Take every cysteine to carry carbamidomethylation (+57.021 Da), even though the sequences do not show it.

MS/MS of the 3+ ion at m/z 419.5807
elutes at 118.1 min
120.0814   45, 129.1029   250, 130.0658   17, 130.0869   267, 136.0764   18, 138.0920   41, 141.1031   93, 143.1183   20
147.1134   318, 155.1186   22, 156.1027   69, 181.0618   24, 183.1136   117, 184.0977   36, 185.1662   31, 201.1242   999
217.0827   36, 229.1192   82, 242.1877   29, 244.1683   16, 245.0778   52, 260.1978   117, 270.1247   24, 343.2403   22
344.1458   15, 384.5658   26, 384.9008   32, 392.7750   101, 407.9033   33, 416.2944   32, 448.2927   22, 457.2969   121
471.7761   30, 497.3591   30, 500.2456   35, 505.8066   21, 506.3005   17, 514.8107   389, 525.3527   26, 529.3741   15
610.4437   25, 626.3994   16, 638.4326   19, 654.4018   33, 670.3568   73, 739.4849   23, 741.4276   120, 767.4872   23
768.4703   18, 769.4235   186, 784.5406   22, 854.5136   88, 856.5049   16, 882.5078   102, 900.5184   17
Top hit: DLDEVRIGVLK
Probability correct: 0.99
Other contenders: none
Chemical formula: C55H97N15O18
Theoretical neutral mass: 1255.7136 Da
Bonds covered: 7 of 10
Source protein: Serine/threonine-protein phosphatase 4 regulatory subunit 1 (PPP4R1, Q8TF05)
Protein positions: 713-723
Organism: Homo sapiens
Measured neutral mass: 1255.720 Da
Residues whose order the peaks leave open: D1-L2, I7-V9
Annotated peaks: y1-H2O (129.1029) | y1-NH3 (130.0869) | y1 (147.1134) | a2 (201.1242) | internal DE-CO (217.0827) | b2 (229.1192) | y2-H2O (242.1877) | internal DE (245.0778) | y2 (260.1978) | y6++ (343.2403) | b3 (344.1458) | y7++ (392.7750) | y8-H2O++ (448.2927) | y8++ (457.2969) | internal DEVR (500.2456) | y9-H2O++ (505.8066) | y9-NH3++ (506.3005) | y9++ (514.8107) | y5 (529.3741) | y7 (784.5406)

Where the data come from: The analysed material came from Homo sapiens. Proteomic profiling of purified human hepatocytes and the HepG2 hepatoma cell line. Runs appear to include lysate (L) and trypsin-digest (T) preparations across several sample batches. Experimental condition: method: Q Exactive, LC-MS/MS. The proteins were cleaved with trypsin. MS2 fragmentation method: HCD.